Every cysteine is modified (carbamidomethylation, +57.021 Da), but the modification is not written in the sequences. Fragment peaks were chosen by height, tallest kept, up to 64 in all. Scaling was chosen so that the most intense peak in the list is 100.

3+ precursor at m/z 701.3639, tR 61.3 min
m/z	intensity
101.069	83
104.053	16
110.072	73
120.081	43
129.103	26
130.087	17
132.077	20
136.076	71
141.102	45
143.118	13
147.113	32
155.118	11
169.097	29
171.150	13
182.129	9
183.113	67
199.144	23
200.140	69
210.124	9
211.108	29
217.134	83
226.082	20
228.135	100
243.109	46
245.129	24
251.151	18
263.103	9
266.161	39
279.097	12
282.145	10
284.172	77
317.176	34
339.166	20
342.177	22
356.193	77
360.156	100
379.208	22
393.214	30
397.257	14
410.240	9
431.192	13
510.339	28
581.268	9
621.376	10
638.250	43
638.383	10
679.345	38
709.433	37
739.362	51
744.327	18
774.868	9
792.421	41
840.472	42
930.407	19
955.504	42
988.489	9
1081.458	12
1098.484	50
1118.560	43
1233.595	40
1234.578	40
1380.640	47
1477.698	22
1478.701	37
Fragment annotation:
ion	m/z
y1 +K	147.113
y2 +H	284.172
y3 +L	397.257
y4 +L	510.339
y6 +AQ	709.433
y7 +M	840.472
y8 +D	955.504
y9 +Y	1118.560
y10 +D	1233.595
y11 +F	1380.640
y12 +P	1477.698
y12^2	739.362
y13^2 +A	774.868
b2 +LN	228.135
b3 +Q	356.193
y1-H2O	129.103
y1-NH3	130.087
y2-H2O	266.161
y5-NH3	621.376
b2-H2O	210.124
b2-NH3	211.108
b3-NH3	339.166
a2	200.140
int AP-CO	141.102
int AP	169.097
int VV-CO	171.150
int VV	199.144
int PF-CO	217.134
int NQ	243.109
int PF	245.129
int LH	251.151
int FD	263.103
int DY	279.097
int NQV	342.177
int PFD	360.156
int APFD	431.192
int PFDYD	638.250
imm Q	101.069
imm M	104.053
imm H	110.072
imm F	120.081
imm Y	136.076
y12 isotope	1478.701
Putative peptide: LNQVVAPFDYDMAQLLHK
How sure: 0.99
Formula: C96H148N24O27S | Monoisotopic mass: 2101.0666 Da | Error: +1.5 ppm | Cleavages seen: 14 of 17 | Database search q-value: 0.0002 | Neutral mass: 2101.070 Da

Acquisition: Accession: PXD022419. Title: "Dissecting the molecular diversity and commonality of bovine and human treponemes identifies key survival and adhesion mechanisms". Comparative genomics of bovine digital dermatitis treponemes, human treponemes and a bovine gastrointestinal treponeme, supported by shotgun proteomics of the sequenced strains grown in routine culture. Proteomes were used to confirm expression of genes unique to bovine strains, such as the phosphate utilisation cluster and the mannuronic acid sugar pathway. The sample: organism: Treponema pedis; material: cell pellet. Proteolytic enzyme: trypsin. Run on Q Exactive.